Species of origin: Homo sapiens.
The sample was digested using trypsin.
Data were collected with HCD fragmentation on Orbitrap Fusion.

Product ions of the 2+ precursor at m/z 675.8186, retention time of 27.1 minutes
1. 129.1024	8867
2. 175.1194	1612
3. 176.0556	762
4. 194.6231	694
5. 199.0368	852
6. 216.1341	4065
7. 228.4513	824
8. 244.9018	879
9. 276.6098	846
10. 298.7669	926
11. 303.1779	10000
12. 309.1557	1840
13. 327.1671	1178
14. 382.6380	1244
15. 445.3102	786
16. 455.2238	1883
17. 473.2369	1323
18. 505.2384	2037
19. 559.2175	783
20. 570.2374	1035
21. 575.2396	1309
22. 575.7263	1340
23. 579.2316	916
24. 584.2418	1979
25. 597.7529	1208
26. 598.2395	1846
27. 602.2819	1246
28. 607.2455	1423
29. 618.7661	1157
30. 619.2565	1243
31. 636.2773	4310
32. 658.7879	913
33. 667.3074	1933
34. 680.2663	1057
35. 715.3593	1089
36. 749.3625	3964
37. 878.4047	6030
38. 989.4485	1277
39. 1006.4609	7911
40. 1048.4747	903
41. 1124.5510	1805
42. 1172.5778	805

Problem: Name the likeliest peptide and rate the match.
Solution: (ac)-SSKQEIMSDQR
Confidence: firm

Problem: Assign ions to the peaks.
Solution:
ion	m/z
y1	175.1194
SK internal	216.1341
y2	303.1779
b3-H2O	327.1671
b4-H2O	455.2238
b4	473.2369
y4	505.2384
b5	602.2819
y5-NH3	619.2565
y5	636.2773
precursor-NH3^2+	667.3074
b6	715.3593
y6	749.3625
y7	878.4047
y8	1006.4609

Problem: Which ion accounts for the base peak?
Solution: The signal at m/z 303.1779 is annotated y2: the last 2 residues (QR), charge 1+.

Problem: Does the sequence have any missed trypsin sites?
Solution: Yes: after K3 (1 in all).

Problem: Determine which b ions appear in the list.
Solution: b4, b5 and b6.

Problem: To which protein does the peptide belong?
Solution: ESF1 homolog (ESF1, Q9H501), residues 2 to 12.